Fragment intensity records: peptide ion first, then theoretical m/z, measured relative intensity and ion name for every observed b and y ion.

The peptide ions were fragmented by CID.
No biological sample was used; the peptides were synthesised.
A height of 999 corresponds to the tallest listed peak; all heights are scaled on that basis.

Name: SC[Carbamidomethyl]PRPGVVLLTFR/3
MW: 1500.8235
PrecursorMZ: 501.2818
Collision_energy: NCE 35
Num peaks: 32
175.119 33 y(1)
212.121 5 y(3)++
248.070 137 b(2)
251.116 3 b(4)++
268.663 9 y(4)++
322.187 23 y(2)
325.205 32 y(5)++
328.153 6 b(6)++
345.123 5 b(3)
374.739 16 y(6)++
377.687 21 b(7)++
423.235 127 y(3)
424.274 40 y(7)++
427.221 129 b(8)++
452.784 8 y(8)++
536.319 146 y(4)
540.305 121 b(10)++
579.361 9 y(10)++
590.829 36 b(11)++
598.277 7 b(5)
627.888 999 y(11)++
649.403 78 y(5)
655.298 5 b(6)
664.363 10 b(12)++
707.903 4 y(12)++
748.472 11 y(6)
754.366 31 b(7)
847.540 1 y(7)
853.435 42 b(8)
904.561 2 y(8)
966.519 12 b(9)
1001.614 1 y(9)

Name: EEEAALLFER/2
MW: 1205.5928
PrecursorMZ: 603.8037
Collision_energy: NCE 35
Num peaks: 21
175.119 18 y(1)
259.092 29 b(2)
304.162 160 y(2)
339.203 7 y(5)++
388.135 20 b(3)
410.240 11 y(7)++
451.230 988 y(3)
459.172 20 b(4)
474.761 50 y(8)++
530.209 82 b(5)
539.282 22 y(9)++
564.314 999 y(4)
643.293 104 b(6)
677.398 595 y(5)
748.435 270 y(6)
756.377 172 b(7)
819.472 134 y(7)
903.446 49 b(8)
948.515 102 y(8)
1032.488 26 b(9)
1077.557 1 y(9)

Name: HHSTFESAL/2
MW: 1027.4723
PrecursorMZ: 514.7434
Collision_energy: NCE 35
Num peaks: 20
203.139 60 y(2)
232.106 2 b(4)++
275.125 32 b(2)
290.171 51 y(3)
305.640 5 b(5)++
362.157 12 b(3)
370.162 94 b(6)++
413.678 370 b(7)++
419.214 40 y(4)
446.214 11 y(8)++
449.196 999 b(8)++
463.205 29 b(4)
566.282 24 y(5)
610.273 62 b(5)
667.330 5 y(6)
739.316 211 b(6)
754.362 12 y(7)
826.348 143 b(7)
891.421 1 y(8)
897.385 190 b(8)

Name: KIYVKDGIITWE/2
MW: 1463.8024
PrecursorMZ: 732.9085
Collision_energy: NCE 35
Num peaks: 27
242.186 46 b(2)
334.140 298 y(2)
374.224 16 b(6)++
405.250 99 b(3)
435.187 166 y(3)
459.276 27 b(8)++
481.253 9 y(8)++
504.318 256 b(4)
515.818 33 b(9)++
548.271 121 y(4)
566.342 55 b(10)++
612.319 17 y(10)++
632.413 149 b(5)
659.382 393 b(11)++
661.356 37 y(5)
718.377 93 y(6)
747.440 126 b(6)
804.461 38 b(7)
833.404 36 y(7)
917.545 382 b(8)
961.499 330 y(8)
1030.630 999 b(9)
1060.567 246 y(9)
1131.677 560 b(10)
1223.631 700 y(10)
1317.757 33 b(11)
1336.715 326 y(11)

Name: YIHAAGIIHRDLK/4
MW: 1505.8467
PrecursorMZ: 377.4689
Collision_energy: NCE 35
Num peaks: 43
147.113 41 y(1)
177.780 1 y(4)+++
188.116 1 y(3)++
207.610 8 b(3)++
223.466 7 y(5)+++
243.129 26 b(4)++
260.197 341 y(2)
261.161 86 y(6)+++
266.166 6 y(4)++
277.155 31 b(2)
278.648 13 b(5)++
298.855 14 y(7)+++
307.158 3 b(6)++
317.863 22 y(8)+++
334.696 47 y(5)++
341.542 27 y(9)+++
363.700 13 b(7)++
365.221 48 y(10)+++
391.238 108 y(6)++
410.907 252 y(11)+++
414.214 45 b(3)
416.560 999 b(11)+++
420.242 6 b(8)++
447.780 23 y(7)++
448.602 458 y(12)+++
454.254 34 b(12)+++
476.290 144 y(8)++
485.251 14 b(4)
488.772 6 b(9)++
511.809 57 y(9)++
531.325 7 y(4)
547.327 42 y(10)++
556.288 6 b(5)
566.822 1 b(10)++
613.309 22 b(6)
615.857 22 y(11)++
624.336 8 b(11)++
668.384 3 y(5)
672.399 3 y(12)++
726.393 25 b(7)
781.468 1 y(6)
839.477 1 b(8)
894.552 1 y(7)

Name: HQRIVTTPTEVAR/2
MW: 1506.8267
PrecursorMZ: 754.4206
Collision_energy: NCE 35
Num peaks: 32
246.156 37 y(2)
266.125 187 b(2)
345.224 382 y(3)
368.217 19 b(6)++
387.211 91 y(7)++
418.741 40 b(7)++
422.226 310 b(3)
467.267 26 b(8)++
474.267 67 y(4)
487.269 999 y(9)++
535.310 157 b(4)
575.315 54 y(5)
582.312 604 b(10)++
621.862 458 y(11)++
631.846 238 b(11)++
634.378 190 b(5)
667.365 227 b(12)++
672.367 494 y(6)
685.891 418 y(12)++
735.426 294 b(6)
773.415 197 y(7)
836.474 226 b(7)
874.463 440 y(8)
933.526 77 b(8)
973.531 629 y(9)
1034.574 100 b(9)
1086.615 873 y(10)
1163.617 715 b(10)
1242.716 18 y(11)
1262.685 142 b(11)
1333.722 478 b(12)
1370.775 2 y(12)

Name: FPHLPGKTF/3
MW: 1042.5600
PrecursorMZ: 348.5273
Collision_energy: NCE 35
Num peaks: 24
166.086 27 y(1)
191.597 62 b(3)++
198.118 1 y(3)++
245.128 4 b(2)
248.139 109 b(4)++
267.134 26 y(2)
275.155 810 y(5)++
296.666 6 b(5)++
325.176 1 b(6)++
331.697 73 y(6)++
382.187 401 b(3)
389.224 30 b(7)++
395.229 5 y(3)
400.227 44 y(7)++
439.748 90 b(8)++
448.753 999 y(8)++
452.250 52 y(4)
495.271 128 b(4)
549.303 373 y(5)
592.324 1 b(5)
649.346 1 b(6)
662.387 29 y(6)
777.441 1 b(7)
799.446 1 y(7)

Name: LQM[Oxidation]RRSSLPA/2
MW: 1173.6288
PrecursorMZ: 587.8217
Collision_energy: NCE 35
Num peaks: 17
187.108 267 y(2)
242.150 63 b(2)
300.192 52 y(3)
351.197 42 b(5)++
387.224 75 y(4)
389.185 24 b(3)
393.733 10 y(7)++
394.713 49 b(6)++
438.229 72 b(7)++
474.256 345 y(5)
494.771 361 b(8)++
531.280 12 y(9)++
543.298 999 b(9)++
545.286 68 b(4)
630.357 99 y(6)
701.388 53 b(5)
788.420 35 b(6)